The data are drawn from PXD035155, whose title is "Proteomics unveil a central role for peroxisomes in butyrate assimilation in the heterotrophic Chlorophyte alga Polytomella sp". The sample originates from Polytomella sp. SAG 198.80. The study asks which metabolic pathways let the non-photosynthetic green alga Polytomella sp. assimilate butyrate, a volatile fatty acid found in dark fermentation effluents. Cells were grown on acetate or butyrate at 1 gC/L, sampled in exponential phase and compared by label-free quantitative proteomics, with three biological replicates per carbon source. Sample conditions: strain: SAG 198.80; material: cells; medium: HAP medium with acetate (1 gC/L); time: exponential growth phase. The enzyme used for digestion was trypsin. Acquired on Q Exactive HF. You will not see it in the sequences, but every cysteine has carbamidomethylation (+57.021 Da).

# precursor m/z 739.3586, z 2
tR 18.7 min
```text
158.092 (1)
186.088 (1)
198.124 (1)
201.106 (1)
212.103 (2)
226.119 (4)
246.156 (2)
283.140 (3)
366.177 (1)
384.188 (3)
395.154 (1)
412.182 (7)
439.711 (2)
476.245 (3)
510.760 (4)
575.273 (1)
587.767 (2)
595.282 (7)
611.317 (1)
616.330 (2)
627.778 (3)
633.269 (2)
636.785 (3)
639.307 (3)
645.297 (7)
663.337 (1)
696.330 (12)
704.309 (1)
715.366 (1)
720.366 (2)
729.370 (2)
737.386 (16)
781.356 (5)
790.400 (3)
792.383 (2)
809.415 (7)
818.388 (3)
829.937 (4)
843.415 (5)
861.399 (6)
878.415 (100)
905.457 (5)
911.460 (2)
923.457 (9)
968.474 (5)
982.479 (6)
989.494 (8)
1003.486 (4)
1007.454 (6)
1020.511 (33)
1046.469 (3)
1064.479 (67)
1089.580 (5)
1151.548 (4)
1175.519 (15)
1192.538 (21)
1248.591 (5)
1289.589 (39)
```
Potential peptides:
1. GTAPMPNIGYGSNAK	0.99
PTMs: none; Chemical formula: C63H100N18O21S; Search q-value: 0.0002; Protein: 60S ribosomal protein L32 (PPAR00522_LOCUS6170, A0A7S0UUS7); Neutral mass: 1476.703 Da; Order not shown by the fragments: G1-P4, G11-K15
Annotation:
476.25 → y5
639.31 → y6
696.33 → y7
809.42 → y8
923.46 → y9
1020.51 → y10
510.76 → y10 2+
1151.55 → y11
792.38 → y8-NH3
1003.49 → y10-NH3
212.10 → b3-H2O